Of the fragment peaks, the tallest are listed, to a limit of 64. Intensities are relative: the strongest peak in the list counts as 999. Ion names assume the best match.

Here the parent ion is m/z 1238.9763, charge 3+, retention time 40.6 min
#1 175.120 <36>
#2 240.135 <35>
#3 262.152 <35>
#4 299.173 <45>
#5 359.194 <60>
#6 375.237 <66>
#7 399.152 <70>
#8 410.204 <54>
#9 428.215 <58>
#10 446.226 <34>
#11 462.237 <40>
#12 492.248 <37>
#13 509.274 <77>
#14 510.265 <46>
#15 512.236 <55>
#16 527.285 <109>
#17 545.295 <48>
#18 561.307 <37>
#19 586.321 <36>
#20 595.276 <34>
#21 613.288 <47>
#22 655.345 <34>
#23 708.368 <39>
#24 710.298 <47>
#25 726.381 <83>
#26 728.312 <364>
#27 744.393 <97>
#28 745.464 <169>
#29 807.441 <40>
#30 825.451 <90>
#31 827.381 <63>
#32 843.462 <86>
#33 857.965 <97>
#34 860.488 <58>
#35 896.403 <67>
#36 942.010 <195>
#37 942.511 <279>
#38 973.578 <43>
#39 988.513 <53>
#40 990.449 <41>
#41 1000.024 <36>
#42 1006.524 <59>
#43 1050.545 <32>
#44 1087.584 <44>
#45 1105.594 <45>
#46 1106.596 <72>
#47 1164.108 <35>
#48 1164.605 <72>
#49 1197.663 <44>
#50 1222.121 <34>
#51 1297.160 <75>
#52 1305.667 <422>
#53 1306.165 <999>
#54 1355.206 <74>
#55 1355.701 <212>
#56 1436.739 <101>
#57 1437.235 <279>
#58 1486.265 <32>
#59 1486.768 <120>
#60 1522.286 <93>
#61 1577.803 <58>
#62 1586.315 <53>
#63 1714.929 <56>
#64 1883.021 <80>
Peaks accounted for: y1 +R 175.120; y2 +S 262.152; y3 +L 375.237; y7 745.464; y8 +D 860.488; y9 +L 973.578; y11 +SH 1197.663; y16 1714.929; y16 2+ 857.965; y18 +PA 1883.021; y18 2+ 942.010; y21 2+ +LTD 1106.596; y22 2+ +D 1164.108; y25 2+ +PAD 1305.667; y26 2+ +V 1355.206; y27 2+ +Y 1436.739; y28 2+ +V 1486.265; b4 359.194; b5 +S 446.226; b6 +V 545.295; b8 +QA 744.393; b9 +V 843.462; b10 +Y 1006.524; b11 +V 1105.594; y25-NH3 2+ 1297.160; b3-H2O 240.135; b5-H2O 428.215; b6-H2O 527.285; b7-H2O 655.345; b8-H2O 726.381; b9-H2O 825.451; b10-H2O 988.513; b11-H2O 1087.584; internal VQA 299.173; internal PADD 399.152; internal QAVY 462.237; internal PADDL 512.236; internal PADDLT 613.288; y18 2+ isotope 942.511; y22 2+ isotope 1164.605; y25 2+ isotope 1306.165; y26 2+ isotope 1355.701; y27 2+ isotope 1437.235
Peptide: GSITSVQAVYVPADDLTDPAPATTFSHLDGTLVLSR
Confidence: almost certain
Mods: none | Formula: C164H260N42O56 | Theoretical neutral mass: 3713.8788 Da | Precursor mass error: +7.6 ppm | Share of listed intensity explained: 77% | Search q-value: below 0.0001 | From protein: ATP synthase subunit beta (atpD, Q72E04) | Position in protein: 296-331 | Taxon: Nitratidesulfovibrio vulgaris | Measured neutral mass: 3713.907 Da | Stretches of unproven order: G1-T4, Q7-A8, P12-D14, L16-D18, P19-A20, P21-F25, S26-H27, G30-V33

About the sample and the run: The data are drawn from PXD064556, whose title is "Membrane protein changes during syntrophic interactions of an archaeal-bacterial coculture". The study's record names Nitratidesulfovibrio vulgaris str. Hildenborough and Methanococcus maripaludis S2. Experimental condition: material: whole cells; medium: CCMA medium, anaerobic, 37 °C; time: stationary phase. Proteolysis was carried out with trypsin. Fragmentation by HCD; spectra measured on Orbitrap Exploris 480.